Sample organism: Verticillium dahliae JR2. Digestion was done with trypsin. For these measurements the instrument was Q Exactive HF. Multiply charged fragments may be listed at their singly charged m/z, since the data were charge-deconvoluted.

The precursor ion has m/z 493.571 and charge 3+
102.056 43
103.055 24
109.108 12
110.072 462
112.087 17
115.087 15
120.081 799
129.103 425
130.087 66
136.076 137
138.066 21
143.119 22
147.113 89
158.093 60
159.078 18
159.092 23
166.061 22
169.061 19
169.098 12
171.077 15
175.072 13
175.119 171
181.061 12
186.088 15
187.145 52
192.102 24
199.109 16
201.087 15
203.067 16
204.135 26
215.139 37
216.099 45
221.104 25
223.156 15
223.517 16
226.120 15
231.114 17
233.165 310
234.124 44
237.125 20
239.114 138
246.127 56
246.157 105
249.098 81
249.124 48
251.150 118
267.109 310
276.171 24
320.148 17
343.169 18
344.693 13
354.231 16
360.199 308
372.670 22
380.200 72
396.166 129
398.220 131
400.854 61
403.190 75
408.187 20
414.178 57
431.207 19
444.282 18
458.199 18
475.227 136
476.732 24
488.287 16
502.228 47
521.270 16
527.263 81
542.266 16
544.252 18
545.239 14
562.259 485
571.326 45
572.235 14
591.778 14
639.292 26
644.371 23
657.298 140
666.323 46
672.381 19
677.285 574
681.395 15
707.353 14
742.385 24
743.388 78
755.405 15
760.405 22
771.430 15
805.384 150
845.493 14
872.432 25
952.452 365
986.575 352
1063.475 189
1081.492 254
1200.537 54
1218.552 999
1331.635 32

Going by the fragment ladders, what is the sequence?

For precursor m/z 493.571 and charge 3+: neutral mass 1477.691 Da.

From a start of water plus a proton (19.018), the y ions read from the C-terminal end:
y1 175.119: +156.101 = R
y2 246.157: +71.038 = A
y3 360.199: +114.042 = N
y4 475.227: +115.028 = D
y5 562.259: +87.032 = S
y6 677.285: +115.026 = D
y7 805.384: +128.099 = K
y8 952.452: +147.068 = F
y9 1081.492: +129.040 = E
y10 1218.552: +137.060 = H
y11 1331.635: +113.083 = L/I
From the last y ion to the intact peptide (MH+): 147.06 = F

b series, read from the N-terminus, beginning at a proton (1.007):
b ion 398.220: +397.213 = a stretch that the mass alone does not identify
b ion 527.263: +129.043 = E

FLHEFKDSDNAR matches; calculated mass 1477.695 Da. Note that the steps do not separate L from I.

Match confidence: 99%
Assigned peaks:
E immonium: 102.056
H immonium: 110.072
R-NH3 immonium: 112.087
F immonium: 120.081
y(1)-NH3+: 158.093
int. DS-CO: 175.072
y(1)+: 175.119
int. NA: 186.088
int. DS: 203.067
int. LH-CO: 223.156
a(2)+: 233.165
int. HE-CO: 239.114
y(2)+: 246.157
int. HE-H2O: 249.098
int. LH: 251.150
int. HE: 267.109
int. FK: 276.171
y(3)-NH3+: 343.169
y(3)+: 360.199
int. HEF-H2O: 396.166
b(3)+: 398.220
y(7)++: 403.190
int. HEF: 414.178
y(4)-NH3+: 458.199
y(4)+: 475.227
y(8)++: 476.732
b(4)+: 527.263
y(5)-H2O+: 544.252
y(5)+: 562.259
y(11)++: 666.323
y(6)+: 677.285
y(7)+: 805.384
y(8)+: 952.452
y(9)-H2O+: 1063.475
y(9)+: 1081.492
y(10)-H2O+: 1200.537
y(10)+: 1218.552
y(11)+: 1331.635